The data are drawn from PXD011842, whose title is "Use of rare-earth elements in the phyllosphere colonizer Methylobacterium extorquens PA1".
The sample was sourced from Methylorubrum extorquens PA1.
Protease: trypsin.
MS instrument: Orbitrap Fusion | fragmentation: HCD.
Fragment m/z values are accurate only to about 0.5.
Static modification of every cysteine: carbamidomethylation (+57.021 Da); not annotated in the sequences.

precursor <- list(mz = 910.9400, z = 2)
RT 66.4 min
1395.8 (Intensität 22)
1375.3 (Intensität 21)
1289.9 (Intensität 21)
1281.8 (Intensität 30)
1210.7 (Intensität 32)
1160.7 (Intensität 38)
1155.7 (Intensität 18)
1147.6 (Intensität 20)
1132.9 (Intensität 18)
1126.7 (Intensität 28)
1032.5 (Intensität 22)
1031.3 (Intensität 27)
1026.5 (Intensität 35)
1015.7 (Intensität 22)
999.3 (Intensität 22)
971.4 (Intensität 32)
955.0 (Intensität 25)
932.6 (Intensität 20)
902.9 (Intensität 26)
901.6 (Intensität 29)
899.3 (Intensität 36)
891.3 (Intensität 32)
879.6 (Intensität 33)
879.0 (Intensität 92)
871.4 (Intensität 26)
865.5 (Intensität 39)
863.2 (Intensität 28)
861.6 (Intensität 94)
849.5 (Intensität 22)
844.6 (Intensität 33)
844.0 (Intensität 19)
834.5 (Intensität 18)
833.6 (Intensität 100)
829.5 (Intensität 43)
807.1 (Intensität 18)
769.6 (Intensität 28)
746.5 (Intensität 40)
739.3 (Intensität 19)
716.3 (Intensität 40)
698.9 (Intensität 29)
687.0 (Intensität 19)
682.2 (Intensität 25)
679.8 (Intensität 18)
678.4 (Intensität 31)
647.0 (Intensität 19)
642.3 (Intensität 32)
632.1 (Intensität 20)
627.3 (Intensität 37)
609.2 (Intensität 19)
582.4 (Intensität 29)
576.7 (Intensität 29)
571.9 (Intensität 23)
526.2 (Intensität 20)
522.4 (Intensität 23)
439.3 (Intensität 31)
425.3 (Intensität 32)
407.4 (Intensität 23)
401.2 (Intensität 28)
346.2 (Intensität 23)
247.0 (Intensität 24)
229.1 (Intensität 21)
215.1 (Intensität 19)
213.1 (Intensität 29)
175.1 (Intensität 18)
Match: VPDNNADYVSPLEM(ox)LK [0.98]
Theoretical neutral mass: 1819.8662 Da | Error: -0.4 ppm | Intensity explained: 24% | Bond coverage: 8 of 15 | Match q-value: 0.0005 | Precursor neutral mass: 1819.865 Da | Stretches of unproven order: P2-N4, D7-Y8, P11-E13, M14-K16
Peak annotations:
- 833.6: y7
- 861.6: y15^2
- 746.5: y6
- 1210.7: y10
- 1281.8: y11
- 871.4: b8-18
- 407.4: y3
- 522.4: b5-18
- 1395.8: y12
- 932.6: y8
- 834.5: y7 M+1
- 1155.7: b11-17